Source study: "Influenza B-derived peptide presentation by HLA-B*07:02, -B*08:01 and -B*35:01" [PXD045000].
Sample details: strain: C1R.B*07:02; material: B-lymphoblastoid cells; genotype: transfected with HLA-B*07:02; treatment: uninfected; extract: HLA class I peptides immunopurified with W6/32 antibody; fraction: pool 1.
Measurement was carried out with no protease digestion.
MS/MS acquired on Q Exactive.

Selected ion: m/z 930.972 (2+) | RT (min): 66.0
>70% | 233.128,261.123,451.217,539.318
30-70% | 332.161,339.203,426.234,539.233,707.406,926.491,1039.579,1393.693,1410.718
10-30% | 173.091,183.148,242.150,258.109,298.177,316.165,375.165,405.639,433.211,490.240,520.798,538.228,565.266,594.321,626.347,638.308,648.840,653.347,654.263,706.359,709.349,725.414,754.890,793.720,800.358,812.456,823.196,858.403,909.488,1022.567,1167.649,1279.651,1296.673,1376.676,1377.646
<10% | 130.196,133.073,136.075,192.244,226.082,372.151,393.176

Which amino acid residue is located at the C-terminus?
Threonine, i.e. T.

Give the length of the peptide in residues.
17 residues.

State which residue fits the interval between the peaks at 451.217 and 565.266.
The step is 114.049; asparagine (N) has residue mass 114.043 and matches it.

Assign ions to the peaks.
- 136.075: imm Y
- 173.091: y2-H2O+
- 233.128: internal PY-CO
- 242.150: internal LQ
- 258.109: internal QE
- 261.123: internal PY
- 298.177: b3+
- 332.161: internal PYA
- 339.203: internal PLQ
- 372.151: internal QEN
- 375.165: internal NPY
- 426.234: b4+
- 433.211: y4-H2O+
- 451.217: y4+
- 539.318: b5+
- 565.266: y5+
- 626.347: b6+
- 707.406: b7-H2O+
- 725.414: b7+
- 812.456: b8+
- 926.491: b9+
- 1022.567: b10-NH3+
- 1039.579: b10+
- 1167.649: b11+
- 1279.651: b12-NH3+
- 1296.673: b12+
- 1393.693: b13-NH3+
- 1410.718: b13+

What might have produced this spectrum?
SPLQLSVSNLQENPYAT (high)

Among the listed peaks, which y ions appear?
y4 and y5.

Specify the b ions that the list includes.
b3, b4, b5, b6, b7, b8, b9, b10, b11, b12 and b13.